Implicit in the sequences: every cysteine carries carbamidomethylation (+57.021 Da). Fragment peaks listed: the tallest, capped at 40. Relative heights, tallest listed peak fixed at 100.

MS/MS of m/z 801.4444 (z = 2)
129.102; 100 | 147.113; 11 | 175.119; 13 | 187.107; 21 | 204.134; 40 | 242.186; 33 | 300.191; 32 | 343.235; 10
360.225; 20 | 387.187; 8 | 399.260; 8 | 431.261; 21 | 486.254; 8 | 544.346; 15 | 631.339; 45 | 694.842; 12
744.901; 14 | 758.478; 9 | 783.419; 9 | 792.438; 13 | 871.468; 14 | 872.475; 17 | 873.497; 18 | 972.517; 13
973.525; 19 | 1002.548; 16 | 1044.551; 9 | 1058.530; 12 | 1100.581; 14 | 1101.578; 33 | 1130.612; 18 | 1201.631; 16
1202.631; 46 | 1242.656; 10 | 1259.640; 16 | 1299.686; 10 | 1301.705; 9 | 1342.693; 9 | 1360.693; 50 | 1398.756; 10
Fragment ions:
147.113  y1 +K
204.134  y2 +G
360.225  y4 +GV
431.261  y5 +A
544.346  y6 +L
758.478  y8 +TI
873.497  y9 +D
1002.548  y10 +E
1130.612  y11 +Q
1259.640  y12 +E
1360.693  y13 +T
744.901  y14++ +K
242.186  b2 +LK
343.235  b3 +T
1058.530  b9
1242.656  b11 +LA
1299.686  b12 +G
1398.756  b13 +V
129.102  y1-H2O
187.107  y2-NH3
1342.693  y13-H2O
792.438  p-H2O++
399.260  internal TILA
Interpretation: LKTEQEDTILAGVGK
Conf.: 99%
Next best: nothing close
Precursor mass error: +4.4 ppm
Share of listed intensity explained: 60%

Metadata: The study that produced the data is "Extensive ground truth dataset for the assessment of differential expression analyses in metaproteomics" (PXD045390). Protease used: trypsin. The fragmentation method was HCD, and the measurements were made on Orbitrap Exploris 480.